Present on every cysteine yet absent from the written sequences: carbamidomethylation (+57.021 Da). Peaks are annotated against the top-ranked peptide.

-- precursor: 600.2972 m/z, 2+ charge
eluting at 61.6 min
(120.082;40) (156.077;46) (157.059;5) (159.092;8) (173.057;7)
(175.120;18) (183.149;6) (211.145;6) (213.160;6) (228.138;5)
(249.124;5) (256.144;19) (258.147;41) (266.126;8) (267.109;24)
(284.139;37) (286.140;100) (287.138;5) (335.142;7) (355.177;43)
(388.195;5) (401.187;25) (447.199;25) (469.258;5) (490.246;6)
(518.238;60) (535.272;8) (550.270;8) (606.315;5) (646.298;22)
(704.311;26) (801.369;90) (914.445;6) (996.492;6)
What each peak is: 156.077: y1 +H, 284.139: y2 +Q, 447.199: y3 +Y, 518.238: y4 +A, 704.311: y5 +W, 801.369: y6 +P, 401.187: y6++, 914.445: y7 +L, 173.057: b2 +DG, 286.140: b3 +I, 266.126: y2-H2O, 267.109: y2-NH3, 258.147: a3, 183.149: int LP-CO, 211.145: int LP, 355.177: int PWA, 646.298: int PWAYQ, 159.092: imm. W
Leading candidate: DGILPWAYQH
Est. probability: 99%
Other candidates: none found
Modifications: none | Formula: C57H78N14O15 | Monoisotopic mass: 1198.5771 Da | Backbone bonds with an ion: 8 of 9 | Precursor neutral mass: 1198.580 Da | Termini: one end was not made by the enzyme | Residues the ladder does not order: D1-G2

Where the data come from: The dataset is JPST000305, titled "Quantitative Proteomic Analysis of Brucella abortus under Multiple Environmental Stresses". Sample source (organism): Brucella abortus. Sample details: strain: 104-M; material: cells. Enzyme: trypsin. The measurements were made on Q Exactive.